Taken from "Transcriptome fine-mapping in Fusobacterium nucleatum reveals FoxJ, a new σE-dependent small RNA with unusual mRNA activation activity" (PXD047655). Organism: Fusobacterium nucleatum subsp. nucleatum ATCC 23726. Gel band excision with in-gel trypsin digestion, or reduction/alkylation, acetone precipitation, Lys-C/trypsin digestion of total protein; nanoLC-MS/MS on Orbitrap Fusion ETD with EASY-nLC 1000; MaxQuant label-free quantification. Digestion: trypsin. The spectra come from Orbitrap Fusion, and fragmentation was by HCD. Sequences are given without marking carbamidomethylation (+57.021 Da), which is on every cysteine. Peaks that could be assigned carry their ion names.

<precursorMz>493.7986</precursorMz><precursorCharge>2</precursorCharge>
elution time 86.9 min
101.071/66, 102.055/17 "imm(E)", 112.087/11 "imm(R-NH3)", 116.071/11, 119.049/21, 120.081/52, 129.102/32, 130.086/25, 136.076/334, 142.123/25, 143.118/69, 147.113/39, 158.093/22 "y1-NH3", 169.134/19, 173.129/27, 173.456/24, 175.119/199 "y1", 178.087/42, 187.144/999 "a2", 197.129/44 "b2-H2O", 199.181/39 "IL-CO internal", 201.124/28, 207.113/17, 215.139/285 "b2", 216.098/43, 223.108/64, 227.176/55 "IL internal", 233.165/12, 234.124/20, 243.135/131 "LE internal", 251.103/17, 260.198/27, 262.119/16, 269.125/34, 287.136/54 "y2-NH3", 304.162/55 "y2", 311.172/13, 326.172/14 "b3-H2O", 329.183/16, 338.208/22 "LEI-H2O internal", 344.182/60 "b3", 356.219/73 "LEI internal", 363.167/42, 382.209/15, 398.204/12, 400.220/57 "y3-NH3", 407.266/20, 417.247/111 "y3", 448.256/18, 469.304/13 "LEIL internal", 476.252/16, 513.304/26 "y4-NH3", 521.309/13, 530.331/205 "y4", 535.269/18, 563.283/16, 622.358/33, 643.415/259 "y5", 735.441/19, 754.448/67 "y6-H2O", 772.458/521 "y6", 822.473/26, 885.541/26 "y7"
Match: TLEILLER
Certainty: high, 99%
Modifications: none; Chemical formula: C44H79N11O14; Theoretical neutral mass: 985.5808 Da; Intensity explained: 72%; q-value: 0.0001; Protein match: Small ribosomal subunit biogenesis GTPase RsgA (rsgA, Q8R685); Organism: Fusobacterium nucleatum; Neutral mass: 985.583 Da; Stretches of unproven order: none